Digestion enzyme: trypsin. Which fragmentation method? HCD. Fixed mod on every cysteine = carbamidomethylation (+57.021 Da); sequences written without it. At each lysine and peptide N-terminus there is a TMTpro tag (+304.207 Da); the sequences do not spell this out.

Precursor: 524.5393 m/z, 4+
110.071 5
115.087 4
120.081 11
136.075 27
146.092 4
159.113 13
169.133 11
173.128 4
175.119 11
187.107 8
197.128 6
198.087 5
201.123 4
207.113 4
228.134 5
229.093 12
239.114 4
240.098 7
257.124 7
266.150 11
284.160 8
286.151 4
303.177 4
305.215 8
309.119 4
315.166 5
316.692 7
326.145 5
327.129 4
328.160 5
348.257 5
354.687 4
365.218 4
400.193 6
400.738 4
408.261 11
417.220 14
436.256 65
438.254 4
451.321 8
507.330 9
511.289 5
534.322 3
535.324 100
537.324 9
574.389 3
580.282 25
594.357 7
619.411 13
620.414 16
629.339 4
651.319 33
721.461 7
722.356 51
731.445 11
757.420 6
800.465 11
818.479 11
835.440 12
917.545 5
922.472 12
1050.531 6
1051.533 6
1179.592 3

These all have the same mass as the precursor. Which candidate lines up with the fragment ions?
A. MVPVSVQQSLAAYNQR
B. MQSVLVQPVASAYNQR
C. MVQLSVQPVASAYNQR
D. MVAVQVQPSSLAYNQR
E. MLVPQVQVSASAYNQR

A
How many b and y ions match? 14 for A, 6 for B, 7 for C, 7 for D and 6 for E.

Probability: 99%
Peak identities:
535.324	b(2)
436.256	b(1)
722.356	y(6)
651.319	y(5)
136.075	imm(Y)
580.282	y(4)
417.220	y(3)
159.113	internal-VS-CO
922.472	y(8)
835.440	y(7)
175.119	y(1)
169.133	internal-VP-CO
266.150	internal-PVS-H2O
731.445	b(4)
818.479	b(5)
408.261	a(1)
800.465	b(5)-H2O
507.330	a(2)
187.107	internal-VS
284.160	internal-PVS
305.215	cleaved tag
257.124	internal-QQ
197.128	internal-VP
1051.533	y(9) 13C
400.193	y(3)-NH3
1050.531	y(9)
228.134	internal-VQ
917.545	b(6)
315.166	internal-SVQ
511.289	internal-PVSVQ
286.151	y(2)-NH3
303.177	y(2)
201.123	internal-SL
173.128	internal-SL-CO